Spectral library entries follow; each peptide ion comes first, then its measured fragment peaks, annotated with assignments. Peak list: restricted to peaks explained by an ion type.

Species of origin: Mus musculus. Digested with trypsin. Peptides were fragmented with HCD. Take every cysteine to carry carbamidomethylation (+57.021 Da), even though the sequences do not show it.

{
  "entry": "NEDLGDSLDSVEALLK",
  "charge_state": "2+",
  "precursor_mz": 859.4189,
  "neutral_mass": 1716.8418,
  "peaks": {"102.06": [19, "imm E"], "129.10": [19, "y1-H2O"], "130.09": [9, "y1-NH3"], "147.11": [16, "y1"], "173.13": [7, "int. SL-CO"], "185.13": [6, "int. AL"], "201.09": [5, "int. EA"], "201.12": [24, "int. SL"], "216.10": [34, "a2"], "226.08": [31, "b2-H2O"], "227.07": [17, "b2-NH3"], "229.12": [13, "int. DL"], "244.09": [100, "b2"], "245.08": [8, "int. ED"], "260.20": [18, "y2"], "286.14": [6, "int. DLG"], "314.17": [5, "int. EAL"], "316.15": [10, "int. DSL"], "341.11": [10, "b3-H2O"], "342.09": [16, "b3-NH3"], "359.12": [86, "b3"], "373.28": [11, "y3"], "444.32": [22, "y4"], "472.20": [6, "b4"], "573.36": [18, "y5"], "759.46": [15, "y7"], "874.49": [23, "y8"], "987.57": [12, "y9"], "1074.60": [18, "y10"], "1189.63": [11, "y11"], "1246.65": [33, "y12"], "1359.73": [8, "y13"], "1474.76": [8, "y14"]}
}
Confidence: good, 90%

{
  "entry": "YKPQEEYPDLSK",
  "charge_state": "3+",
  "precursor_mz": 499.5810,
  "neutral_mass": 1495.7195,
  "peaks": {"101.07": [5, "imm Q"], "102.06": [16, "imm E"], "129.10": [59, "y1-H2O"], "130.09": [6, "y1-NH3"], "136.08": [100, "imm Y"], "147.11": [9, "y1"], "234.14": [18, "y2"], "280.16": [19, "y5++"], "292.17": [6, "b2"], "326.17": [11, "int. PDL"], "347.23": [18, "y3"], "355.16": [14, "int. PQE"], "413.20": [7, "int. PDLS"], "462.26": [11, "y4"], "484.20": [15, "int. PQEE"], "559.31": [50, "y5"], "722.37": [8, "y6"], "775.36": [8, "b6"]}
}
Confidence: firm, 99%

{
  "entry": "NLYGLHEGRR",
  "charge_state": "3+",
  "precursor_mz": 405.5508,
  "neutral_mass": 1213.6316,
  "peaks": {"102.06": [7, "imm E"], "110.07": [35, "imm H"], "112.09": [6, "imm R-NH3"], "136.08": [46, "imm Y"], "175.12": [34, "y1"], "194.62": [8, "y3++"], "200.14": [75, "a2"], "221.09": [4, "int. YG"], "228.13": [9, "b2"], "251.15": [5, "int. LH"], "319.16": [15, "y5-NH3++"], "327.67": [18, "y5++"], "371.22": [4, "y3-NH3"], "384.22": [9, "y6++"], "388.24": [7, "y3"], "412.73": [76, "y7++"], "485.25": [8, "y8-H2O++"], "485.75": [17, "y8-NH3++"], "494.26": [100, "y8++"], "517.28": [4, "y4"], "550.80": [11, "y9++"], "637.32": [5, "y5-NH3"]}
}
Confidence: firm, 99%

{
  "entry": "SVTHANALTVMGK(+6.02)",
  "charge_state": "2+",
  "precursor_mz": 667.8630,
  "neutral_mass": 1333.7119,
  "peaks": {"104.05": [25, "imm M"], "110.07": [85, "imm H"], "135.12": [70, "y1-H2O"], "136.11": [20, "y1-NH3"], "153.13": [40, "y1"], "159.11": [59, "a2"], "187.11": [30, "b2"], "192.14": [27, "y2-H2O"], "209.10": [17, "int. HA"], "210.15": [100, "y2"], "239.11": [38, "int. TH"], "257.12": [12, "int. ANA"], "288.16": [12, "b3"], "341.19": [83, "y3"], "397.22": [13, "a4"], "407.20": [12, "b4-H2O"], "425.21": [19, "b4"], "439.23": [15, "b9-H2O++"], "440.26": [21, "y4"], "496.25": [25, "b5"], "524.29": [55, "y10++"], "541.31": [20, "y5"], "574.81": [35, "y11++"], "610.29": [13, "b6"], "681.33": [26, "b7"], "794.42": [17, "b8"], "839.48": [25, "y8"], "877.45": [37, "b9-H2O"], "895.46": [17, "b9"], "910.51": [49, "y9"], "976.52": [19, "b10-H2O"], "1047.57": [12, "y10"]}
}
Confidence: firm, 99%

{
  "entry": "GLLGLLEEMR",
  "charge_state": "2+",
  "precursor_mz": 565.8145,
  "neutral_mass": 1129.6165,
  "peaks": {"143.12": [80, "a2"], "158.09": [4, "y1-NH3"], "171.11": [45, "b2"], "175.12": [14, "y1"], "199.18": [8, "int. LL-CO"], "225.12": [5, "int. LE-H2O"], "227.17": [5, "int. LL"], "243.13": [5, "int. LE"], "284.20": [21, "b3"], "289.13": [6, "y2-NH3"], "306.16": [27, "y2"], "313.22": [12, "a4"], "341.22": [17, "b4"], "426.31": [8, "a5"], "435.20": [15, "y3"], "454.30": [3, "b5"], "677.33": [59, "y5"], "790.41": [18, "y6"], "847.43": [100, "y7"], "960.52": [27, "y8"]}
}
Confidence: firm, 99%